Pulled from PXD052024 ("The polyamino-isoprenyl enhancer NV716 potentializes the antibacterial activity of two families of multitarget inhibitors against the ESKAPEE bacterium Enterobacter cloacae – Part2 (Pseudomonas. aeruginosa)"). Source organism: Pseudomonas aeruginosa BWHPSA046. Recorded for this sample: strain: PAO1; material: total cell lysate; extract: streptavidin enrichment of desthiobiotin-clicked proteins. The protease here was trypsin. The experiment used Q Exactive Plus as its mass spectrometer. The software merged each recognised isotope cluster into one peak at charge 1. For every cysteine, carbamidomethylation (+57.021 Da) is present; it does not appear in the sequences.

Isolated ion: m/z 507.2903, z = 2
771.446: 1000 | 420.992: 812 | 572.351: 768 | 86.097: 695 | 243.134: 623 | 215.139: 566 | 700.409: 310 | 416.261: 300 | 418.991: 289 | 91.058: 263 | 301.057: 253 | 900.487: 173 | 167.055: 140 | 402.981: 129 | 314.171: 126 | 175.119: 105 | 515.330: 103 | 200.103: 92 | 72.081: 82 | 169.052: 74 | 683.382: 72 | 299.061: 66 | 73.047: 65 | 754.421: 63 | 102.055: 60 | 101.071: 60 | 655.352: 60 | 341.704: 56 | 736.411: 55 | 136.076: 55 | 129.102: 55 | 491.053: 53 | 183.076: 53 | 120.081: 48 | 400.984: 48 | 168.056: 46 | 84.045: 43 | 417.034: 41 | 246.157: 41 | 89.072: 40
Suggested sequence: LEAQGVGLAR, probability 0.99
Modified residues: none
Elemental formula: C43H76N14O14
Matched intensity: 66%
Bonds covered: 8 of 9
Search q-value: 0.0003
Observed mass: 1012.566 Da
Order not shown by the fragments: G7-L8
Peak identities:
Imm-V: 72.081
Imm-E-H2O: 84.045
Imm-L/I: 86.097
Imm-Q: 101.071
Imm-E: 102.055
y1+: 175.119
AQ internal: 200.103
a2+: 215.139
b2+: 243.134
y2+: 246.157
b3+: 314.171
y4+: 416.261
y5+: 515.330
y6+: 572.351
y7-NH3+: 683.382
y7+: 700.409
y8-NH3+: 754.421
y8+: 771.446
y9+: 900.487